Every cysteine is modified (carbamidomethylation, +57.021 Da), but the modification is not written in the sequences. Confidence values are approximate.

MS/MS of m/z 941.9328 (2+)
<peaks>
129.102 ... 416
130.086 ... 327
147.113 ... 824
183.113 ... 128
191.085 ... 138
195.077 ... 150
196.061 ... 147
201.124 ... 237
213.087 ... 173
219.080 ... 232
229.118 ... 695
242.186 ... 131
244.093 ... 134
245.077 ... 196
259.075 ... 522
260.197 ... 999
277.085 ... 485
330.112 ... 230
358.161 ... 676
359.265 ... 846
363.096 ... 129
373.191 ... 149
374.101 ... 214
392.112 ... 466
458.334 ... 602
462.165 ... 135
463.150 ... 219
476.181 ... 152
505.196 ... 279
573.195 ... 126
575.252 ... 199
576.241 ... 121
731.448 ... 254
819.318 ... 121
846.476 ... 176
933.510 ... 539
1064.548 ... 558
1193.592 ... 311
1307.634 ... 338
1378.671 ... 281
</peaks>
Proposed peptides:
1. LDEM[Oxidation]ANEMSDCIVVLK (99%)
Formula: C77H131N19O29S3
Calculated mass: 1881.8522 Da
Bond coverage: 13 of 15
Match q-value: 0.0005
Source protein: Thioredoxin (LOC118276635, A0A2H1VFV3)
Organism: Spodoptera frugiperda
Precursor neutral mass: 1881.851 Da
Order not fixed by the main ion series: L1-D2, C11-I12
Peak assignments: y1-H2O (129.102); y1-NH3 (130.086); y1 (147.113); internal M[Oxidation]A-CO (191.085); a2 (201.124); internal M[Oxidation]A (219.080); b2 (229.118); y2-H2O (242.186); internal NE (244.093); internal DE (245.077); internal EM[Oxidation]-H2O (259.075); y2 (260.197); internal EM[Oxidation] (277.085); b3 (358.161); y3 (359.265); internal SDC (363.096); internal CIV (373.191); internal DEM[Oxidation]-H2O (374.101); internal DEM[Oxidation] (392.112); y4 (458.334); internal EM[Oxidation]AN (462.165); internal DEM[Oxidation]A (463.150); internal SDCI (476.181); b4 (505.196); y6 (731.448); b7 (819.318); y7 (846.476); y8 (933.510); y9 (1064.548); y10 (1193.592); y11 (1307.634); y12 (1378.671)

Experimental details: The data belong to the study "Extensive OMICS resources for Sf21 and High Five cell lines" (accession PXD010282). Species listed for the study: Spodoptera frugiperda and Trichoplusia ni. Experimental condition: strain: Sf21; material: cells; extract: tryptic peptides, high pH reversed-phase prefractionated; method: MaxQuant Andromeda peak list, HCD FTMS. Proteins were proteolysed with trypsin. Processing: isotope clusters collapsed and converted to charge 1; other peaks left as measured.